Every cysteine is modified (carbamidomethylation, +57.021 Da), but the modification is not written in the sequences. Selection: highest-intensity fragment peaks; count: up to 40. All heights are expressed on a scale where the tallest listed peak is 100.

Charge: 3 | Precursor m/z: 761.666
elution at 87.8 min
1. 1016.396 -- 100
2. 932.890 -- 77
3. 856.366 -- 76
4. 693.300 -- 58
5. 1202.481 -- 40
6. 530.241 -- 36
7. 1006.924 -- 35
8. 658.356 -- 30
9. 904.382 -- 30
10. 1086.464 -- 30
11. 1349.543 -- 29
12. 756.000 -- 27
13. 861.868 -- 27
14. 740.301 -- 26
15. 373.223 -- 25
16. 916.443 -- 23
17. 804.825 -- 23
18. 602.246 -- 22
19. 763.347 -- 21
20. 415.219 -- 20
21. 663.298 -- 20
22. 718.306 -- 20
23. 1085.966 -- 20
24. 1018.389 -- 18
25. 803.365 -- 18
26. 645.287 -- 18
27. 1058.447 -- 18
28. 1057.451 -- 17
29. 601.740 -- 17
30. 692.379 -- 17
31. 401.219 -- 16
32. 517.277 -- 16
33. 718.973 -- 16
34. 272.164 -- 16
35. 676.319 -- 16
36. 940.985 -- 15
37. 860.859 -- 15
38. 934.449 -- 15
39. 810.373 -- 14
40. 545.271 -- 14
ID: LGTFGSIEEFWCYYDHMK [firm]
Chemical formula: C106H143N23O30S2 | Monoisotopic mass: 2281.9813 Da | Bond coverage: 11 of 17 | Neutral mass: 2281.976 Da | Residues the ladder does not order: L1-T3, I7-E9, H16-K18
Interpreted peaks: 272.164 is b3; 401.219 is b4-H2O; 415.219 is y3; 530.241 is y4; 545.271 is b6-H2O; 601.740 is y8(2+); 602.246 is y8(2+)+i; 658.356 is b7-H2O; 693.300 is y5; 756.000 is precursor-NH3(3+); 856.366 is y6; 860.859 is y12(2+); 904.382 is y13(2+); 916.443 is b9-H2O; 932.890 is y14(2+); 934.449 is b9; 1016.396 is y7; 1202.481 is y8; 1349.543 is y9

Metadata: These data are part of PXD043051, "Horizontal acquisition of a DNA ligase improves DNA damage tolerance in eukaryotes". The sample material stems from Adineta vaga. Conditions of this sample: material: whole animal soluble protein extract. Proteins were subjected to digestion with trypsin. Acquisition instrument: timsTOF Pro.